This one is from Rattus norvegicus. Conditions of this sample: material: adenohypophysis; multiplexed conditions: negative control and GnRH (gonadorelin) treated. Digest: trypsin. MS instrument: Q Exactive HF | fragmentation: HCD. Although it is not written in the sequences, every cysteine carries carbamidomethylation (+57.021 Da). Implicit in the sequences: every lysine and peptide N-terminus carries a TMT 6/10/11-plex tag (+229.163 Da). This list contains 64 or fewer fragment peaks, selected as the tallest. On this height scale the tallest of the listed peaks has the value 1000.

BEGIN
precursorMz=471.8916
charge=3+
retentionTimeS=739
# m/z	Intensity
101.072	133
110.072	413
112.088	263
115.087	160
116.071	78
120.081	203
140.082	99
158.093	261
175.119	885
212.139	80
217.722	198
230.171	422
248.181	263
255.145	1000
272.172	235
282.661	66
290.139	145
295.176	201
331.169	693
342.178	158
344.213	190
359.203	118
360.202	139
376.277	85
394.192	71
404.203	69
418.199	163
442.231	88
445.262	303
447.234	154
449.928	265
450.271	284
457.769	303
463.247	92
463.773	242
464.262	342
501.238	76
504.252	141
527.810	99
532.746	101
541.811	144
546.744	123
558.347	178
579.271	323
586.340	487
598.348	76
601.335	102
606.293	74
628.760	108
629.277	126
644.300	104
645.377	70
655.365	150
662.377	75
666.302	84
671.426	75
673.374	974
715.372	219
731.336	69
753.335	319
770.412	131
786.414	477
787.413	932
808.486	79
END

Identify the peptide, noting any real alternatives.
RCDSSPCFR (0.99)

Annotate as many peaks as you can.
175.119: y1
579.271: y4
290.139: y4^2
666.302: y5
753.335: y6
331.169: b3^2
418.199: b5^2
546.744: b7^2
158.093: y1-17
644.300: b3-17
731.336: b4-17
112.088: imm. R-17
120.081: imm. F
230.171: whole tag

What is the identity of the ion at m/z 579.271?
At m/z 579.271 the ion is y4, which denotes the last 4 residues (PCFR), charge 1+.

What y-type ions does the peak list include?
y1, y4, y5 and y6.

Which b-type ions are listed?
b3, b5 and b7.